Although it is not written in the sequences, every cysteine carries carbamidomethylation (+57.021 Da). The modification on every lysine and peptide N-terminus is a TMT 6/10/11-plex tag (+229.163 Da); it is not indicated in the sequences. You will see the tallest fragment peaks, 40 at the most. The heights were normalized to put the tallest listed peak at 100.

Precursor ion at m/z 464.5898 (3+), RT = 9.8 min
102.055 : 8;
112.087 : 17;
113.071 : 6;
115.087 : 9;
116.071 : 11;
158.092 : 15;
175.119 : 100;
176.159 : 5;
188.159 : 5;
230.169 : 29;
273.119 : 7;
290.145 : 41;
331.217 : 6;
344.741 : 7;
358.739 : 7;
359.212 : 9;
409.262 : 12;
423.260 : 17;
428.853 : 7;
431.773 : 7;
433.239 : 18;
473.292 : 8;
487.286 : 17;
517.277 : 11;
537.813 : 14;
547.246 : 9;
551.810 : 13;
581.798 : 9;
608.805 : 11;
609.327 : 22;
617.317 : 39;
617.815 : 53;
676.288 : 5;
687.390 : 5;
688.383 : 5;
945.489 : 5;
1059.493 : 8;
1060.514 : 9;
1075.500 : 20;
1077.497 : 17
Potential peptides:
- EKEQEDR (99%)
Monoisotopic mass: 1390.7458 Da
Precursor mass error: +1.3 ppm
Matched intensity: 53%
Fragment annotation:
102.055  imm E
112.087  imm R-NH3
158.092  y1-NH3
175.119  y1
230.169  tag ion
273.119  y2-NH3
290.145  y2
331.217  a1
358.739  b2^2
359.212  b1
423.260  b3^2
487.286  b4^2
517.277  y6^2
547.246  y4
551.810  b5^2
609.327  b6^2
676.288  y5

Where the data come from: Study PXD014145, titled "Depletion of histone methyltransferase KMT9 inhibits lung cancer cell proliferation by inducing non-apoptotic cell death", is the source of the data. Derived from Homo sapiens. Sample conditions: strain: A549; material: cells; time: 3 days after transfection; medium: DMEM with 10% fetal calf serum; mixed conditions: siControl and siKMT9alpha knock-down, 4 replicates each. Digested with trypsin. Spectra from Q Exactive, fragmentation method HCD.